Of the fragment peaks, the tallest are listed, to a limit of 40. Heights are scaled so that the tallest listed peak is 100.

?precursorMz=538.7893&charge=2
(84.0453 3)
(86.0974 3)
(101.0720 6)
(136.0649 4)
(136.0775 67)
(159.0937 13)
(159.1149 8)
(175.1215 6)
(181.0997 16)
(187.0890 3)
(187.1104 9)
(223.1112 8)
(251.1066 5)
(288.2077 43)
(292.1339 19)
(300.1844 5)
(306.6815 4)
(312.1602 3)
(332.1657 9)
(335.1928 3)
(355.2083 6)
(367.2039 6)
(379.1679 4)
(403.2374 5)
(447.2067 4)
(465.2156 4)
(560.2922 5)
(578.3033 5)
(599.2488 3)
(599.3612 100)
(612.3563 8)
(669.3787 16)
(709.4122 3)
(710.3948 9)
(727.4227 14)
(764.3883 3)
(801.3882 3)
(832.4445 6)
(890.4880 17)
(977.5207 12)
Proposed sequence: VSYQPVDLR
Reliability: almost certain, 99%
Runners-up: -
Modified residues: none; Monoisotopic mass: 1075.5662 Da; Explained intensity: 77%; Cleavages seen: 7 of 8; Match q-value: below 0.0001; Measured neutral mass: 1075.564 Da; Residues whose order the peaks leave open: P5-V6
Identified fragments: 84.0453 imm(Q-NH3) | 86.0974 imm(L/I) | 101.0720 imm(Q) | 136.0775 imm(Y) | 159.1149 a2 | 175.1215 y1 | 187.1104 b2 | 223.1112 SY-CO internal | 251.1066 SY internal | 288.2077 y2 | 292.1339 YQ internal | 300.1844 y5²⁺ | 312.1602 PVD internal | 332.1657 b3-H2O | 355.2083 y6-H2O²⁺ | 379.1679 SYQ internal | 403.2374 y3 | 599.3612 y5 | 709.4122 y6-H2O | 710.3948 y6-NH3 | 727.4227 y6 | 890.4880 y7 | 977.5207 y8

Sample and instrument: The sample was prepared from Arabidopsis thaliana. The sample: genotype: DCS2 overexpression (YFP tag); treatment: immunoprecipitation bait DCS2 (YFP tag). Protease used: trypsin. Measured on Orbitrap Fusion (HCD).